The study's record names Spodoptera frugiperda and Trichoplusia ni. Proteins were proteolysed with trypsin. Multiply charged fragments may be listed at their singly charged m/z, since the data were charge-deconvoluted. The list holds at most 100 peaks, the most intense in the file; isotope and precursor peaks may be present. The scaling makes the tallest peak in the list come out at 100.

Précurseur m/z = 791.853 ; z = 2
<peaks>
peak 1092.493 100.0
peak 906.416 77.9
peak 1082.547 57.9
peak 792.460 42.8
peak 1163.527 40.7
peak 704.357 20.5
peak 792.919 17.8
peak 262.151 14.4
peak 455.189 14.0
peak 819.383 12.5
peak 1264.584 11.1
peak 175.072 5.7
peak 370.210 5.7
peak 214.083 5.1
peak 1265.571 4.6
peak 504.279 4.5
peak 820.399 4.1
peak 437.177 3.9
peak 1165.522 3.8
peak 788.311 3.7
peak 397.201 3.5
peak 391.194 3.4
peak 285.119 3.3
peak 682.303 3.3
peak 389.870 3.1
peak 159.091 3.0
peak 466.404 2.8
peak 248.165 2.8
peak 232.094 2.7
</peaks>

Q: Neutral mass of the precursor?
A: The expression (m/z − 1.00728) × 2 evaluates to 1581.691 Da.

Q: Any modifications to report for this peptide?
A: Nope.

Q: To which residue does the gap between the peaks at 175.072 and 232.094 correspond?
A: Between the peaks lies a gap of 57.022, matching glycine (G), for which the residue mass is 57.021.

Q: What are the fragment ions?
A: y2 +SR (262.151), y3 +E (391.194), y4 +L (504.279), y6 +AE (704.357), y7 +D (819.383), y8 +S (906.416), y9 +W (1092.493), y10 +A (1163.527), y11 +T (1264.584), b2 +SS (175.072), b3 +G (232.094), b3-H2O (214.083), Imm-W (159.091)

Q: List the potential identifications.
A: SSGSTAWSDAELESR
Conf.: high, 99%